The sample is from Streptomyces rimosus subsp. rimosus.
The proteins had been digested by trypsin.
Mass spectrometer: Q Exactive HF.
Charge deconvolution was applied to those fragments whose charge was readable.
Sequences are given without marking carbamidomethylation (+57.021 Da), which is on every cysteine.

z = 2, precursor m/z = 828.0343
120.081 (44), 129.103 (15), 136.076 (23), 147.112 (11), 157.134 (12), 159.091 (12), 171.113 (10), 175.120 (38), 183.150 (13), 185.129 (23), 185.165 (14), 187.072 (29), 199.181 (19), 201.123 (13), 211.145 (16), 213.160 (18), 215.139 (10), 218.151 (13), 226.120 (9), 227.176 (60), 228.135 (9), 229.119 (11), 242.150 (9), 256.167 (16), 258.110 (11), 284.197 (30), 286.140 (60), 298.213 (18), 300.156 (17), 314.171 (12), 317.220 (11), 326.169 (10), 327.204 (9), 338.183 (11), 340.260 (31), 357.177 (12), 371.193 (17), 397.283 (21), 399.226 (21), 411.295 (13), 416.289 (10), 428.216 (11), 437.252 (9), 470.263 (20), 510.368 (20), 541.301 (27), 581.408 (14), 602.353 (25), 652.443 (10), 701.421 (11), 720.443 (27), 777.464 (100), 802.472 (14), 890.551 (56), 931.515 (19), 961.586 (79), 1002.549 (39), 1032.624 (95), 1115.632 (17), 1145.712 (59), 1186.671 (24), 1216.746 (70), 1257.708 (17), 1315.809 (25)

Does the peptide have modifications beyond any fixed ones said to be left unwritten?
The answer is no.

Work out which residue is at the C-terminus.
Arginine [R].

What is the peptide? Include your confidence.
1. LLLVALAAIGGLLVYR (confidence 99%)

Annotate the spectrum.
- immonium Y, 136.076
- internal AL-CO, 157.134
- internal VA, 171.113
- y1, 175.120
- internal AL, 185.129
- internal LV-CO, 185.165
- a2, 199.181
- internal LV, 213.160
- b2, 227.176
- internal IGG, 228.135
- internal AIG, 242.150
- internal ALA, 256.167
- internal LVA, 284.197
- internal ALAA, 327.204
- y2, 338.183
- b3, 340.260
- internal LLVA, 397.283
- y3, 437.252
- b5, 510.368
- y6, 720.443
- y7, 777.464
- y8, 890.551
- y9, 961.586
- y10, 1032.624
- y11, 1145.712
- y12, 1216.746
- y13, 1315.809